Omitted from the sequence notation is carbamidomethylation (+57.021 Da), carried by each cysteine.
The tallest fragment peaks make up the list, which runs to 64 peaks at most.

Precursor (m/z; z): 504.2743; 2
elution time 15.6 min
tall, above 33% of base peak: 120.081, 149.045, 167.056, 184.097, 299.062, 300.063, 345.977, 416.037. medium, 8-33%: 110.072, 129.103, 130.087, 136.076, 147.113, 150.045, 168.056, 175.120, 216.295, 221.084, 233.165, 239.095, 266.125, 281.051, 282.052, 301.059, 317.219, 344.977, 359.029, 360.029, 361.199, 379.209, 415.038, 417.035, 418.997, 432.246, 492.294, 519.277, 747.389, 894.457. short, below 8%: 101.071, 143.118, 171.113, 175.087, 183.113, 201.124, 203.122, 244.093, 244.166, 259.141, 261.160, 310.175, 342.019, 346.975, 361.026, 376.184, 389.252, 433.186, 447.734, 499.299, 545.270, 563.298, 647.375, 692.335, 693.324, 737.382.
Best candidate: IFK(succ)SDGLK
Assignment confidence: 0.99
Other candidates: none found
Modified residues: succinylation on K3
Elemental formula: C46H74N10O15
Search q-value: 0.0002
Organism: Mus musculus
Identified fragments: 147.113 is y1; 317.219 is y3; 432.246 is y4; 519.277 is y5; 747.389 is y6; 894.457 is y7; 447.734 is y7++; 261.160 is b2; 129.103 is y1-H2O; 130.087 is y1-NH3; 233.165 is a2; 120.081 is F immonium

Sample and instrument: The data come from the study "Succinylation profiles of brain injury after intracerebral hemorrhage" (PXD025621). The sample material stems from Mus musculus. Sample conditions: strain: C57BL/6; material: brain tissue; treatment: sham (saline injection); time: 3 days after surgery; extract: succinyllysine-enriched peptides. Proteins were proteolysed with trypsin. Spectra were acquired by HCD fragmentation; the instrument was Q Exactive HF.